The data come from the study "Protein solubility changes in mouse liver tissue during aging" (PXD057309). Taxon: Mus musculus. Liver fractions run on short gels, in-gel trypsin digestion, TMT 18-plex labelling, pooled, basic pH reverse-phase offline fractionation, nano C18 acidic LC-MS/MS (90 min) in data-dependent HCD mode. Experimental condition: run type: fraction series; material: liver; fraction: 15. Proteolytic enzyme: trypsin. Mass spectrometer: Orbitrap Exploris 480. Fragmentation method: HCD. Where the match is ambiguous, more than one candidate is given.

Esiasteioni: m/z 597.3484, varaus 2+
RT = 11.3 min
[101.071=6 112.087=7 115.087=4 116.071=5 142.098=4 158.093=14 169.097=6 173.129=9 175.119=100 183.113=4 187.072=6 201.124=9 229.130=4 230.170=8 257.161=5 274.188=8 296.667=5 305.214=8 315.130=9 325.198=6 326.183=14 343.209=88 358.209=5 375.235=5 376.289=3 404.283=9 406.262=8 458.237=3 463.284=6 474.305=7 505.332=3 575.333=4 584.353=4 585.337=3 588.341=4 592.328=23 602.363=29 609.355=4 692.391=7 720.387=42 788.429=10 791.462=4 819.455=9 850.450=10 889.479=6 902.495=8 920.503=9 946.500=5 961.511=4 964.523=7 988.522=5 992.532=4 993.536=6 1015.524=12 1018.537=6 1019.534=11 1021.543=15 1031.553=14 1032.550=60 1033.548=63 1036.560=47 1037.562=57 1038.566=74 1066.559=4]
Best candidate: [+304.2071]-TGEQVTVR
Estimated probability: 0.99
PTMs: a TMTpro tag on the N-terminus
Error: +7.2 ppm
Cleavages seen: 7 of 7
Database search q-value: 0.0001
From protein: Complement factor H-related protein C (Cfhr4, Q0KHD3)
Organism: Mus musculus
Order taken from the database: none
Peak identities: 175.119 is y1 | 720.387 is b4 | 602.363 is y5 | 592.328 is b3 | 158.093 is y1-NH3 | 788.429 is y7 | 819.455 is b5 | 920.503 is b6 | 315.130 is GEQ internal | 406.262 is b1 | 274.188 is y2 | 305.214 is tag ion | 902.495 is b6-H2O | 692.391 is a4 | 112.087 is Imm-R-NH3 | 474.305 is y4 | 101.071 is Imm-Q | 463.284 is b2 | 358.209 is y3-NH3 | 257.161 is y2-NH3 | 375.235 is y3 | 791.462 is a5 | 584.353 is y5-H2O | 588.341 is parent-H2O^2 | 585.337 is y5-NH3